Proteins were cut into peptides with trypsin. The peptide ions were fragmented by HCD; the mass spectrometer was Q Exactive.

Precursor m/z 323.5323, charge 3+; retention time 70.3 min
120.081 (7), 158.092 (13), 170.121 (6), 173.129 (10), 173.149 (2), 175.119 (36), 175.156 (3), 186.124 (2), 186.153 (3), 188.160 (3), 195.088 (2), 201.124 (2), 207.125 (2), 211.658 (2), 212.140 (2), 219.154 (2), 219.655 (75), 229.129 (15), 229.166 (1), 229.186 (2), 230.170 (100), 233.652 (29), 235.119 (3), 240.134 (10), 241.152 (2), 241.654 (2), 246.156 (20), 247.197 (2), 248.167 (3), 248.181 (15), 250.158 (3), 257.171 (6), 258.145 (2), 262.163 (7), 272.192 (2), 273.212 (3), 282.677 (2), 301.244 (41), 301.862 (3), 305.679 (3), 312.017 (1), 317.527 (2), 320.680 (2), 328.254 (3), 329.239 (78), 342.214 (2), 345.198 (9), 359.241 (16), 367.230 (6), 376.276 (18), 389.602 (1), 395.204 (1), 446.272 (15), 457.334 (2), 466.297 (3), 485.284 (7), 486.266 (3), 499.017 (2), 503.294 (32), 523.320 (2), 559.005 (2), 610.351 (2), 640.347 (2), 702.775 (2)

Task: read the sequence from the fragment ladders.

Converting the precursor at m/z 323.5323 (3+) to neutral mass gives 967.575 Da.

The y ladder begins at 19.018 (water plus a proton) and is read from the C-terminus:
y1 175.119: +156.101 = R
y2 246.156: +71.037 = A
y3 359.241: +113.085 = L/I
y4 446.272: +87.031 = S
y5 503.294: +57.022 = G
y6 640.347: +137.053 = H
The gap from the last y ion to the whole peptide (MH+) is 328.24, which corresponds to V with the terminal +229.16

With a proton (1.007) as the starting point, the b ladder from the N-terminus reads:
b1 329.239: +328.232 = V with the terminal +229.16
b2 466.297: +137.058 = H
b3 523.320: +57.023 = G
b4 610.351: +87.031 = S
MH+ minus water minus the last b ion: 340.22 = a stretch that the mass alone does not identify

The matched peptide is (tmt)-VHGSLAR, calculated mass 967.577 Da. The masses do not tell L from I, so that choice is not read from the ladders.

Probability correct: 0.99
Fragment assignments: 158.092 = y1-17, 173.129 = internal SL-28, 175.119 = y1, 195.088 = internal HG, 201.124 = internal SL, 229.129 = y2-17, 230.170 = cleaved tag, 233.652 = b2(2+), 240.134 = internal GSL-18, 246.156 = y2, 258.145 = internal GSL, 262.163 = b3(2+), 301.244 = a1, 305.679 = b4(2+), 317.527 = parent-18(3+), 320.680 = y6(2+), 329.239 = b1, 342.214 = y3-17, 359.241 = y3, 395.204 = internal HGSL, 446.272 = y4, 466.297 = b2, 485.284 = y5-18, 486.266 = y5-17, 503.294 = y5, 523.320 = b3, 610.351 = b4, 640.347 = y6